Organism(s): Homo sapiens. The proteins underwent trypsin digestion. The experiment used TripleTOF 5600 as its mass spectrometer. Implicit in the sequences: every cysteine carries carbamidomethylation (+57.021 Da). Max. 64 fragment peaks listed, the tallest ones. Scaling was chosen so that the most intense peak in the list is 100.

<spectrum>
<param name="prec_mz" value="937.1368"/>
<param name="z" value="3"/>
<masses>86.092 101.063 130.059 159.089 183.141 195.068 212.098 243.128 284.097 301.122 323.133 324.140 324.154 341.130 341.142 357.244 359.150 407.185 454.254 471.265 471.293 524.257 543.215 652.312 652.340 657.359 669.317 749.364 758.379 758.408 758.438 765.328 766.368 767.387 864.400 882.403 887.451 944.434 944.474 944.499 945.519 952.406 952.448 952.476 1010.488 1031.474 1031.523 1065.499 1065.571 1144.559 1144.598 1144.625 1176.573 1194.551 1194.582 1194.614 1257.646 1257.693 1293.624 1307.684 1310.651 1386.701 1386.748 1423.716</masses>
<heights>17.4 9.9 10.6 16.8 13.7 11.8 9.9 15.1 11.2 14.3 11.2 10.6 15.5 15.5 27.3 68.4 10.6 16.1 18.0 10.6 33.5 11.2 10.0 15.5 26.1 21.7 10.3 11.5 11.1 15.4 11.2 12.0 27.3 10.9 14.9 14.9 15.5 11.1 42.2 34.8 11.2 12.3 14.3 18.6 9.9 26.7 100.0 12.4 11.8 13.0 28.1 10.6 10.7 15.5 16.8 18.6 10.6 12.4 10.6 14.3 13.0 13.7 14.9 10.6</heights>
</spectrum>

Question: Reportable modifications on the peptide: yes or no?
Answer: No, nothing to report.

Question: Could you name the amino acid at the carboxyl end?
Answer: Lysine, i.e. K.

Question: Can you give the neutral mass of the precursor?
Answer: The calculation (m/z − 1.00728) × 3 returns 2808.389 Da.

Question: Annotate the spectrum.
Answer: {"y3+ +PLK": 357.244, "y4+ +N": 471.293, "y5+ +W": 657.359, "y6+ +T": 758.408, "y7+ +E": 887.451, "y8+ +G": 944.474, "y9+ +S": 1031.523, "y10+ +L": 1144.598, "y11+ +L": 1257.693, "y12+ +E": 1386.748, "b3+ +ETQ": 359.150, "b8+": 882.403, "b9+ +Q": 1010.488, "y4-NH3+": 454.254, "b3-H2O+": 341.142, "b7-H2O+": 765.328, "b8-H2O+": 864.400, "int(PPE)": 324.154, "int(PETVQN)": 669.317, "W immonium": 159.089}

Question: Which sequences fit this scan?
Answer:
- ETQPPETVQNWIELLSGETWNPLK, 99%

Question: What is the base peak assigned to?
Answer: The peak at m/z 1031.523 comes from y9+, that is, the last 9 residues (SGETWNPLK), charge 1+.

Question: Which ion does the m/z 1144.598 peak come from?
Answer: Peak at m/z 1144.598, assigned y10+: the last 10 residues (LSGETWNPLK), charge 1+.

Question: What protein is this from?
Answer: Golgi phosphoprotein 3 (GOLPH3, Q9H4A6), residues 142 to 165.